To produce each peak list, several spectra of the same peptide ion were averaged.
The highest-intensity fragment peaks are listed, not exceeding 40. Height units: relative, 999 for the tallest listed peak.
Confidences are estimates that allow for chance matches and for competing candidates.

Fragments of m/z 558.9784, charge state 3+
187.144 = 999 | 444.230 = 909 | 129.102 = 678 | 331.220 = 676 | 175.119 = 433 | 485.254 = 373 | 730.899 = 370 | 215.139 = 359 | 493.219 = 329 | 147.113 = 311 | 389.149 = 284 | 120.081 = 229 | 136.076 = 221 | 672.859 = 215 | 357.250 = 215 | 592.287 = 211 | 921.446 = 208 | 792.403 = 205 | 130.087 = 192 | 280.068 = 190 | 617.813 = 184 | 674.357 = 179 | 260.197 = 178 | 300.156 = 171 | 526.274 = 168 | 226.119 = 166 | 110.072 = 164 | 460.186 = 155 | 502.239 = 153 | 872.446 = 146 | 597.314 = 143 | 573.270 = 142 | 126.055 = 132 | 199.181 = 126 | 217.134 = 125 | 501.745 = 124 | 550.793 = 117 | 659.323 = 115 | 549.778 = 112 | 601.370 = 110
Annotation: 175.119 y1, 187.144 a2, 215.139 b2, 493.219 y4, 592.287 y5, 617.813 y11^2, 674.357 y12^2, 730.899 y13^2, 792.403 y7, 921.446 y8
Sequences that fit:
#1 TILLANKESLVTC[Carbamidomethyl]GR | almost certain, 99%
Modifications: carbamidomethylation on C13
Elemental formula: C71H127N21O23S
Cleavages seen: 8 of 14
Species: Escherichia coli
Residues whose order the peaks leave open: T1-I2, A5-K7, S9-L10, T12-G14

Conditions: The sample under study is from Escherichia coli. The fragmentation method was HCD.